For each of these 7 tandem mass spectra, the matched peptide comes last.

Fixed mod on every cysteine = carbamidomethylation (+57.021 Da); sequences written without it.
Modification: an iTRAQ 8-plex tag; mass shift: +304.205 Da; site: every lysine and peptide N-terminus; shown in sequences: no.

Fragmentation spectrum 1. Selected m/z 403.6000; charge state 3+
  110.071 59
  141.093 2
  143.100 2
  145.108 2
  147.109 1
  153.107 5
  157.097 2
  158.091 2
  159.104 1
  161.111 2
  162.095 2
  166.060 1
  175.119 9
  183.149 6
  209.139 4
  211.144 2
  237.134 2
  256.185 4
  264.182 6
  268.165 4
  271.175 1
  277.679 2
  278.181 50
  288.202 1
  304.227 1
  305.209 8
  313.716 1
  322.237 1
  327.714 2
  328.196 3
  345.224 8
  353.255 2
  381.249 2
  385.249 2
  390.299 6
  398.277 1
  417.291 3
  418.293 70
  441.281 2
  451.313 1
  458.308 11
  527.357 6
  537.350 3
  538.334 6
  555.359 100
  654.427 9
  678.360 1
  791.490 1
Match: IHVPLGLR
Confidence: confident, 99%
Ions assigned:
ion	m/z
imm(H)	110.071
y1-NH3	158.091
y1	175.119
internal PL-CO	183.149
internal HV-CO	209.139
internal PL	211.144
internal HV	237.134
internal PLG	268.165
y2-NH3	271.175
b2++	278.181
y2	288.202
b3++	327.714
y3-NH3	328.196
y3	345.224
internal PLGL	381.249
a1	390.299
b1	418.293
y4-NH3	441.281
y4	458.308
a2	527.357
b2-H2O	537.350
y5-NH3	538.334
b2	555.359
b3	654.427
y7	791.490

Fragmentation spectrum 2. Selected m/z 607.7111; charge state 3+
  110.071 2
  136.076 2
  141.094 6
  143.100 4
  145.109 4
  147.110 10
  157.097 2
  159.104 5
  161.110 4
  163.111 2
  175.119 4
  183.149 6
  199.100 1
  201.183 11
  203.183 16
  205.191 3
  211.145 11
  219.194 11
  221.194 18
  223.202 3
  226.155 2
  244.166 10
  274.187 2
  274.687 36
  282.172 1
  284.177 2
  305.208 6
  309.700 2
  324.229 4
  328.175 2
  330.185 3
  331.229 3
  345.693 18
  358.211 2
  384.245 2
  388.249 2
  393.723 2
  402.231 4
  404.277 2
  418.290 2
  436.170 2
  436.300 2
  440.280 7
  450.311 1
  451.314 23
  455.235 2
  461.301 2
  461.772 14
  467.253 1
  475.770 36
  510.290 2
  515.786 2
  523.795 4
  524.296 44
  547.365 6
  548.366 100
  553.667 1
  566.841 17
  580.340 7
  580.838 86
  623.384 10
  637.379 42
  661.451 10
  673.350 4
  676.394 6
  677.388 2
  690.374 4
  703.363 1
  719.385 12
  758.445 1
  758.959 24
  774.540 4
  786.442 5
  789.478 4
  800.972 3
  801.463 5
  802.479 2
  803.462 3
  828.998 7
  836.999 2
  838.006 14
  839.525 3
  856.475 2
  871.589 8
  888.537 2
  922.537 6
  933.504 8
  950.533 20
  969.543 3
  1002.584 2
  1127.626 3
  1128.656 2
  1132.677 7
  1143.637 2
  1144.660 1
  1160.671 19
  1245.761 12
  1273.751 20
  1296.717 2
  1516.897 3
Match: GGRDLFPLLPK
Confidence: confident, 99%
Ions assigned:
ion	m/z
internal PL-CO	183.149
internal PL	211.145
y2++	274.687
internal PLL	324.229
y3++	331.229
b4++	345.693
internal LFP	358.211
b5-NH3++	393.723
b5++	402.231
y5++	436.300
y1	451.314
b6-NH3++	467.253
b6++	475.770
b7-NH3++	515.786
b7++	524.296
a3	547.365
y2	548.366
b8++	580.838
b9++	637.379
y3	661.451
b4-NH3	673.350
b10-NH3++	677.388
b4	690.374
y4	774.540
b5-NH3	786.442
b5	803.462
y5	871.589
a6	922.537
b6-NH3	933.504
b6	950.533
a8	1132.677
b8-NH3	1143.637
b8	1160.671
a9	1245.761
b9	1273.751

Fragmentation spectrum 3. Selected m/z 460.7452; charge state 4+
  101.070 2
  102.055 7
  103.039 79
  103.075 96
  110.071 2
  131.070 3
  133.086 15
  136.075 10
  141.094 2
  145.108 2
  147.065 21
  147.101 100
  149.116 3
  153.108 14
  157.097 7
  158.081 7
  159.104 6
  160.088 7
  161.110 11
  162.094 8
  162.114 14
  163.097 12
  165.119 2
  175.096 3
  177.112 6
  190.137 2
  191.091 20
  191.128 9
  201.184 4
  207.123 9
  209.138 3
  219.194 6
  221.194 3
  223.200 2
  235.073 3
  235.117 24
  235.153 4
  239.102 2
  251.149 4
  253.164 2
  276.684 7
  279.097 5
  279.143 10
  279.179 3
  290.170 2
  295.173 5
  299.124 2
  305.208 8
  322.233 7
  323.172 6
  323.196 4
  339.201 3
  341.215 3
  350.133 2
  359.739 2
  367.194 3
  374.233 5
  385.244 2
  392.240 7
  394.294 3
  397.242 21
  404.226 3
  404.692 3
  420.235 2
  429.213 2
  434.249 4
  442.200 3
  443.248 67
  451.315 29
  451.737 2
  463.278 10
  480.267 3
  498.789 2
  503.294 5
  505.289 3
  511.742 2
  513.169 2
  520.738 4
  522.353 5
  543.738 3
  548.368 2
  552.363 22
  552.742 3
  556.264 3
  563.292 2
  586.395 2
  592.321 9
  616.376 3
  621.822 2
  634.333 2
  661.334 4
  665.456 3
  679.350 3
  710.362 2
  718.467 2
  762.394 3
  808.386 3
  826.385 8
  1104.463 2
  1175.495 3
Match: SAESM[+15.9949]YDALTK
Confidence: probable, 90%
Ions assigned:
ion	m/z
imm(E)	102.055
imm(Y)	136.075
y2++	276.684
intact tag	305.208
y4-H2O++	359.739
b1	392.240
y1	451.315
b2	463.278
y6-H2O++	498.789
y2	552.363
b3	592.321
b4-H2O	661.334
b4	679.350
y4-H2O	718.467
b5	826.385
b7	1104.463
b8	1175.495

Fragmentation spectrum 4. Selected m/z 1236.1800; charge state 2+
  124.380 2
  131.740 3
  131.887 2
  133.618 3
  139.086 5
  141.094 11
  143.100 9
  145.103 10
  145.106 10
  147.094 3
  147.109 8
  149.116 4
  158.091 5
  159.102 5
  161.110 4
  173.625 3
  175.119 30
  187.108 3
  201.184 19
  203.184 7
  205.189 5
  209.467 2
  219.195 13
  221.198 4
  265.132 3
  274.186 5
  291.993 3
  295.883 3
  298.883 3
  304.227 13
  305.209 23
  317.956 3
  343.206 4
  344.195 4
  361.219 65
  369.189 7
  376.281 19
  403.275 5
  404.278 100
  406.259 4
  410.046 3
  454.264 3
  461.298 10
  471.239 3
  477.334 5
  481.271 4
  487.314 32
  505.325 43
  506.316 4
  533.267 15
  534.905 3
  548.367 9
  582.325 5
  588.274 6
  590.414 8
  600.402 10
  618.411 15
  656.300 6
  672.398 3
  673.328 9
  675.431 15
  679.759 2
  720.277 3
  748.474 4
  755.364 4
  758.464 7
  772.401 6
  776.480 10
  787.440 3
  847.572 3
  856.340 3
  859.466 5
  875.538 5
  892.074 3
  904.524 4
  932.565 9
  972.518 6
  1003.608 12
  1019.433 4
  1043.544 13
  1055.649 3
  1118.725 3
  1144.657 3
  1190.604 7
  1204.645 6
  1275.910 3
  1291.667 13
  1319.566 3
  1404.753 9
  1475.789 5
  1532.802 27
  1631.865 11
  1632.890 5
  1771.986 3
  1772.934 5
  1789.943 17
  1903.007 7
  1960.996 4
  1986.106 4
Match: VTIGTVGALTFASLVGM[+15.9949]GDSVR
Confidence: confident, 99%
Ions assigned:
ion	m/z
y1-NH3	158.091
y1	175.119
internal SV	187.108
y2	274.186
intact tag	305.209
y3-H2O	343.206
y3-NH3	344.195
y3	361.219
a1	376.281
b1	404.278
a2	477.334
b2-H2O	487.314
b2	505.325
y5	533.267
a3	590.414
b3-H2O	600.402
b3	618.411
y7-CH4SO	673.328
b4	675.431
b5-H2O	758.464
b5	776.480
b6	875.538
b7	932.565
b8	1003.608
y11-CH4SO	1043.544
y12-CH4SO	1190.604
y13-CH4SO	1291.667
y15-CH4SO	1475.789
y16-CH4SO	1532.802
y17-CH4SO	1631.865
y19-CH4SO	1789.943

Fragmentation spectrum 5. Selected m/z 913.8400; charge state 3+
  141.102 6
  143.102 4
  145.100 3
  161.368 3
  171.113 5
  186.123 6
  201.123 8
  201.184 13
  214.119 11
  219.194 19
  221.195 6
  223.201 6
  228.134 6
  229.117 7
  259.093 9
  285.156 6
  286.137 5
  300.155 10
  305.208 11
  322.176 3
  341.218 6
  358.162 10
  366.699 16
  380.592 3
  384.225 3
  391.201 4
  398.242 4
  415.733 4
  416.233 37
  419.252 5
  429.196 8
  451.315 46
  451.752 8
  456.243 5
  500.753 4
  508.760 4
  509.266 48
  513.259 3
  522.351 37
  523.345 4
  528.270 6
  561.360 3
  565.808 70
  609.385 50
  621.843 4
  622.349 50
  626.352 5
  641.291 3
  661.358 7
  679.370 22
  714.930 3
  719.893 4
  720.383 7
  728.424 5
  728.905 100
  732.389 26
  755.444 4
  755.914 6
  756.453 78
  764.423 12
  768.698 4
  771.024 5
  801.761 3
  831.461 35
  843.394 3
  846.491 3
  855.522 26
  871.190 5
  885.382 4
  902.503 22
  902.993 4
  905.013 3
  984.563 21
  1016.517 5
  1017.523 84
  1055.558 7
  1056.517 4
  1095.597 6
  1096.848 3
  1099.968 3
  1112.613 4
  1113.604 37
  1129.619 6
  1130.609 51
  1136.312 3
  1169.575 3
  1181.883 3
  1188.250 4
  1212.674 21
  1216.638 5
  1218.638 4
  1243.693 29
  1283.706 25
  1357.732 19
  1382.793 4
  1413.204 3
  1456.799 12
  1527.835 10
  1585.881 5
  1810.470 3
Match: NQNAVADLLNVAVEEVFSAK
Confidence: confident, 99%
Ions assigned:
ion	m/z
internal AV	171.113
internal NV-CO	186.123
internal DL-CO	201.123
internal NV	214.119
internal LN	228.134
internal DL	229.117
internal EE	259.093
internal NAV	285.156
internal VAD	286.137
internal ADL	300.155
internal LLN	341.218
internal VEE	358.162
internal NVAV	384.225
b1	419.252
internal AVEE	429.196
y1	451.315
internal DLLN	456.243
y2	522.351
y3	609.385
b3	661.358
b4	732.389
y4	756.453
b5	831.461
y5	855.522
b6	902.503
y6	984.563
b7	1017.523
y7-H2O	1095.597
y7	1113.604
b8	1130.609
y8	1212.674
b9	1243.693
y9	1283.706
b10	1357.732
y10	1382.793
b11	1456.799
b12	1527.835

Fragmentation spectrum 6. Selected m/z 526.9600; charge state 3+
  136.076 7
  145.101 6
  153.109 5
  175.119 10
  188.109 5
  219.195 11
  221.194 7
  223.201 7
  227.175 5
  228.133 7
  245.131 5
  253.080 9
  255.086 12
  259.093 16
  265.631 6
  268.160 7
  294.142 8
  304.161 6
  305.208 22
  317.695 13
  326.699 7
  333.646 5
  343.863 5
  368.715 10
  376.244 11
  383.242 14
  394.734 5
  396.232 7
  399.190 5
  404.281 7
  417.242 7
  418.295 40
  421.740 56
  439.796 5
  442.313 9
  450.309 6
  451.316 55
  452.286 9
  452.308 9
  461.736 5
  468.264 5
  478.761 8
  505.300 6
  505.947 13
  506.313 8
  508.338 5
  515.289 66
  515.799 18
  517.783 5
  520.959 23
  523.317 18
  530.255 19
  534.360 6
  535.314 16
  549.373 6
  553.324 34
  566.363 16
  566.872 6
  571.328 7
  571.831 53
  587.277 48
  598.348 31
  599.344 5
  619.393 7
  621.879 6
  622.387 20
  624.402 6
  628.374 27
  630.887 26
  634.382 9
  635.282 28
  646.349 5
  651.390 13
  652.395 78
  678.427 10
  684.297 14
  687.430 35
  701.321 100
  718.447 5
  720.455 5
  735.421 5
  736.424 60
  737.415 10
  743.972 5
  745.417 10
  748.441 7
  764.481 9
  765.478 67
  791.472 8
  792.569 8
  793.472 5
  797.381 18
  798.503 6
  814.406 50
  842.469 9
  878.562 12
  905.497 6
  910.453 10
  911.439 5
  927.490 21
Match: FTVLLNGPEER
Confidence: confident, 99%
Ions assigned:
ion	m/z
y1	175.119
y4++	265.631
y5++	294.142
y2	304.161
y7-NH3++	399.190
precursor-H2O+++	520.959
y4	530.255
b2-H2O	535.314
b2	553.324
y5	587.277
a3	624.402
b3-H2O	634.382
b3	652.395
y6-NH3	684.297
y6	701.321
b4	765.478
y7-NH3	797.381
y7	814.406
b5	878.562
y8-NH3	910.453
y8	927.490

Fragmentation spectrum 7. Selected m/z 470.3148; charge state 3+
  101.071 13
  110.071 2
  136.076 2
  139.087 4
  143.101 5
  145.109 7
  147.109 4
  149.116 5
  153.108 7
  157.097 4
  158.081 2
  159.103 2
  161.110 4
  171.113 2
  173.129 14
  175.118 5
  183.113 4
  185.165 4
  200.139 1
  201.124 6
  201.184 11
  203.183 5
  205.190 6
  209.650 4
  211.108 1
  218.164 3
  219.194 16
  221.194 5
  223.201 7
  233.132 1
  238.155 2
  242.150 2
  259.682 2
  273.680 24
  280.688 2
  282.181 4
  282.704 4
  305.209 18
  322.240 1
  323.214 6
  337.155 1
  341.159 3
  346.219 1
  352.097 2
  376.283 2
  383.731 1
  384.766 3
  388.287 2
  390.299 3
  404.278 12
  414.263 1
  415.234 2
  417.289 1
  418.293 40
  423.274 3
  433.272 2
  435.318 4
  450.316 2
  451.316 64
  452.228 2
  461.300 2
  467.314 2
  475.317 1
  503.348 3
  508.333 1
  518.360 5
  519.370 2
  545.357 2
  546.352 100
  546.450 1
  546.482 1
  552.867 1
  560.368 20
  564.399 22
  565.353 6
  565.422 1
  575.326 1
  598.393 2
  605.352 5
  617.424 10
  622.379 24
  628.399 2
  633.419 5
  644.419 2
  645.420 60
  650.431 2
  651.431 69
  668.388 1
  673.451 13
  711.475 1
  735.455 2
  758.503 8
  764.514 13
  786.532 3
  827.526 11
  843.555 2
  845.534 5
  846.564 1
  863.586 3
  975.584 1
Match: LQVISLK
Confidence: confident, 99%
Ions assigned:
ion	m/z
imm(Q)	101.071
internal IS-CO	173.129
internal IS-H2O	183.113
internal IS	201.124
y2++	282.704
intact tag	305.209
a1	390.299
b1	418.293
y1	451.316
a2	518.360
b2	546.352
y2	564.399
a3	617.424
b3-NH3	628.399
y3-H2O	633.419
b3	645.420
y3	651.431
b4	758.503
y4	764.514
b5-H2O	827.526
b5	845.534
y5	863.586

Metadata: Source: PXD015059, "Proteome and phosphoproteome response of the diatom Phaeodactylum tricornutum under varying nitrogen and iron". The sample was obtained from Phaeodactylum tricornutum. The digesting enzyme was trypsin. Data acquired on LTQ Orbitrap Velos.